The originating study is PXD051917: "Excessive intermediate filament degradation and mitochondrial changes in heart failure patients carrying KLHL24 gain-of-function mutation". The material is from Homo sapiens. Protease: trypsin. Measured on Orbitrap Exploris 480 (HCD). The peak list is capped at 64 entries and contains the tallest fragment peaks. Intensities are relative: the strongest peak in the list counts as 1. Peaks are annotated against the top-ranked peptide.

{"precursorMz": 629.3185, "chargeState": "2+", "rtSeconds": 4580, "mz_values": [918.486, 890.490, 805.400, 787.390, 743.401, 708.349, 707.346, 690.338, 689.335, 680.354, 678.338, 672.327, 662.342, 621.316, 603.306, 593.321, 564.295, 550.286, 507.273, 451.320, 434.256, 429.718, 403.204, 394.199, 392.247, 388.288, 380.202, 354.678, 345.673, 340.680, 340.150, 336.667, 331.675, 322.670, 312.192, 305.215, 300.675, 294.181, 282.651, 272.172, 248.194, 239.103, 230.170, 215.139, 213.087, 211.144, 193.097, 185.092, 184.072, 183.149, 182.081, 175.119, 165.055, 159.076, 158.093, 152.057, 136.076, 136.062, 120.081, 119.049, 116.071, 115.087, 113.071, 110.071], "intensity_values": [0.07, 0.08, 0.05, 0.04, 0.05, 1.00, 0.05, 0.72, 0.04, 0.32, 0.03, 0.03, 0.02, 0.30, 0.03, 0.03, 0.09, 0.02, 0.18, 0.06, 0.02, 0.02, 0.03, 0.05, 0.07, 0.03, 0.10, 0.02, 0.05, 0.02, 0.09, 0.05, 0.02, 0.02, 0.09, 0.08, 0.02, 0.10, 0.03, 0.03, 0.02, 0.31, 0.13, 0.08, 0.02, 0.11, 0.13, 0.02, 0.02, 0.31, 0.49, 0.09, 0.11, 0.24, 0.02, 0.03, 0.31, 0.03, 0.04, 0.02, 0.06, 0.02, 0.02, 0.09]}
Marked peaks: y1+ +Y at 182.081; y2+ +G at 239.103; y3+ +T at 340.150; y5+ +PI at 550.286; b1+ +[+304.2071]-S at 392.247; b2+ +D at 507.273; b3+ +G at 564.295; b4+ +G at 621.316; b5+ +S at 708.349; b6+ +P at 805.400; b7+ +I at 918.486; b4-H2O+ at 603.306; b5-H2O+ at 690.338; b6-H2O+ at 787.390; a4+ at 593.321; a5+ at 680.354; a7+ at 890.490; TG internal at 159.076; PI-CO internal at 183.149; SP internal at 185.092; PI internal at 211.144; IT internal at 215.139; PIT-H2O internal at 294.181; PIT internal at 312.192; imm. Y at 136.076; tag ion at 305.215
Likeliest peptide: [+304.2071]-SDGGSPITGY [0.99]
Mods: a TMTpro tag on the N-terminus | Bond coverage: 9 of 9 | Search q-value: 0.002 | From protein: Titin (TTN, Q8WZ42) | Residues: 18656-18665 | Observed mass: 1256.622 Da | Cleavage: one end was not made by the enzyme | Residues the ladder does not order: none